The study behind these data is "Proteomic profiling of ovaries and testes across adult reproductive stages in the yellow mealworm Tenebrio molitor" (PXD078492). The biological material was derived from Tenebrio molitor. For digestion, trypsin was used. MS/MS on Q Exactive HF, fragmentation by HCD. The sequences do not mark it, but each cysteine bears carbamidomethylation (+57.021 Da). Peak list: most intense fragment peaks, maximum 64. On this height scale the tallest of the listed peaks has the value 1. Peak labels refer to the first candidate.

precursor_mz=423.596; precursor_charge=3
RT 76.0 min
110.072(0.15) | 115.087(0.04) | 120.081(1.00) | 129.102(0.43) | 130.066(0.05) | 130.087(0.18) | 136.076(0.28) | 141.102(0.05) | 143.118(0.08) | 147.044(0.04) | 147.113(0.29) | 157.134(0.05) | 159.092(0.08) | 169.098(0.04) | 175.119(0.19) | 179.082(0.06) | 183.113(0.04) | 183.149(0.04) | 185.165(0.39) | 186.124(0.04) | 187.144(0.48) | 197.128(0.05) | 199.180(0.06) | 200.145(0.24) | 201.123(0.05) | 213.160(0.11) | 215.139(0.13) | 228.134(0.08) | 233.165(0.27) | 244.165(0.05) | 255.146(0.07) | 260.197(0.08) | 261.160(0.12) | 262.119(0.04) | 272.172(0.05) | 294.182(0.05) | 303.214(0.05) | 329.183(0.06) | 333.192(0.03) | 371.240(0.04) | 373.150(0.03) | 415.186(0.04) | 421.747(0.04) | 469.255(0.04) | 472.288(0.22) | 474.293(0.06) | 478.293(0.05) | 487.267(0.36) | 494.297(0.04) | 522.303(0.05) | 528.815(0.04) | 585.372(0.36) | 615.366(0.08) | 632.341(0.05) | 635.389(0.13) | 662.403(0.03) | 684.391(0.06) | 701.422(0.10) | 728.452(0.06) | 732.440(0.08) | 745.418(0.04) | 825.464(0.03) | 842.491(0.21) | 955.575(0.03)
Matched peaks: 147.11 = y1 +K, 333.19 = y2 +W, 487.27 = y4 +PG, 615.37 = y5 +K, 728.45 = y6 +I, 842.49 = y7 +N, 421.75 = y7++, 955.58 = y8 +I, 478.29 = y8++, 528.82 = y9++ +T, 213.16 = b2 +VL, 129.10 = y1-H2O, 130.09 = y1-NH3, 469.26 = y4-H2O, 825.46 = y7-NH3, 185.17 = a2, 329.18 = internal TIN, 159.09 = imm(W)
Match: VLTINIKPGWK [confident]
Chemical formula: C61H101N15O14
Monoisotopic mass: 1267.7652 Da
Matched intensity: 32%
Bond coverage: 8 of 10
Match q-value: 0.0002
From protein: J domain-containing protein (GEV33_010764, A0A8J6HDE6)
Protein's organism: Tenebrio molitor
Precursor neutral mass: 1267.766 Da
Stretches of unproven order: V1-L2, P8-G9